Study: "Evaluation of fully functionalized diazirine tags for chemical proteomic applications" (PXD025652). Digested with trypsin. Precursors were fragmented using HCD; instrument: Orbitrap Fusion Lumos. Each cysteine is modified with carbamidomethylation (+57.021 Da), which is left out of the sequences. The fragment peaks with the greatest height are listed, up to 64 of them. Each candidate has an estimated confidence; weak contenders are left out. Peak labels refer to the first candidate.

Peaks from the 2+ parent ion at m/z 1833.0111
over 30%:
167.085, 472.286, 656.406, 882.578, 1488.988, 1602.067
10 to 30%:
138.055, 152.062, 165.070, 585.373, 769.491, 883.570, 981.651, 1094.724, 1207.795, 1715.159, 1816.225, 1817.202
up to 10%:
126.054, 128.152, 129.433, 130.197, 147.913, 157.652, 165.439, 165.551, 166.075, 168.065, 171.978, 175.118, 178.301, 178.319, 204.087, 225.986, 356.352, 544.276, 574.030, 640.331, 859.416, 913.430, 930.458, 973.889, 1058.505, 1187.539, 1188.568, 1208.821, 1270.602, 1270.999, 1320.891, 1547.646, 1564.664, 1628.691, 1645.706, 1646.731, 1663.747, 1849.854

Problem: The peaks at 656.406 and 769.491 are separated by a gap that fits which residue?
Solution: The peaks are 113.085 apart, matching leucine or isoleucine (L/I) with residue mass 113.084.

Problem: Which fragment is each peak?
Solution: y1 175.118; y4 472.286; y5 585.373; y6 656.406; y7 769.491; y8 882.578; y9 981.651; y10 1094.724; y11 1207.795; y12 1320.891; y14 1488.988; y15 1602.067; y16 1715.159; y17 1816.225; b5 544.276; b8 859.416; b9 930.458; b10 1058.505; b11 1187.539; b14 1564.664; b15 1663.747; b16 1849.854; b6-NH3 640.331; b9-NH3 913.430; b14-NH3 1547.646; b15-H2O 1645.706; b15-NH3 1646.731

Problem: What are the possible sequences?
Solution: LTNTNISDAQEM(ox)ETVWTILPAIILVLIALPSLR (almost certain, 99%)

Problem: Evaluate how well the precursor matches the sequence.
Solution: The theoretical m/z is 1833.0153, which gives an error of -2.3 ppm.